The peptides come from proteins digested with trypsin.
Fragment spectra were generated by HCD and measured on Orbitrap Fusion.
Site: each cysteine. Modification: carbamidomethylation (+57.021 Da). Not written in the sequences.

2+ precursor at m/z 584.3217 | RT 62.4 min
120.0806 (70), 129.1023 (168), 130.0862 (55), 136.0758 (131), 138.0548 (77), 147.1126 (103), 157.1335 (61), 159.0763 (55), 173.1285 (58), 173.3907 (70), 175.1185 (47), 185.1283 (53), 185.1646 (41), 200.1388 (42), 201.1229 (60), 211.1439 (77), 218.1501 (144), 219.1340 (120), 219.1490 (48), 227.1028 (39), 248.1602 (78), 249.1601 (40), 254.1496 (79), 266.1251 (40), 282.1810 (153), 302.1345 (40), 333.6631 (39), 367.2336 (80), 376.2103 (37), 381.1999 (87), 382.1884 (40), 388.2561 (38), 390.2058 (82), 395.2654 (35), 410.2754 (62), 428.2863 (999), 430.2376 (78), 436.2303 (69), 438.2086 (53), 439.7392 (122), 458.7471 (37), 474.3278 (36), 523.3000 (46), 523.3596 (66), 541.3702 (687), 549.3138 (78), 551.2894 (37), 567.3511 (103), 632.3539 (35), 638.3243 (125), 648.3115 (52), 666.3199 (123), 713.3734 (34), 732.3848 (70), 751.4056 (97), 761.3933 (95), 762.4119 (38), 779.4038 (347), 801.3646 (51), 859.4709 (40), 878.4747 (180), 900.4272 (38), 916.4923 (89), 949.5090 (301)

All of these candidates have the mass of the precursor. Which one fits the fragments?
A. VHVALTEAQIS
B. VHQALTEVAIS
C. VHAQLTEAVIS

The answer is B, VHQALTEVAIS.

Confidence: confident, 99%
Identified fragments: 779.40: b7; 949.51: b9; 878.47: b8; 439.74: b8^2+; 219.13: y2; 751.41: a7; 761.39: b7-H2O; 381.20: b7-H2O^2+; 390.21: b7^2+; 549.31: b5; 436.23: b4; 201.12: y2-H2O; 632.35: b6-H2O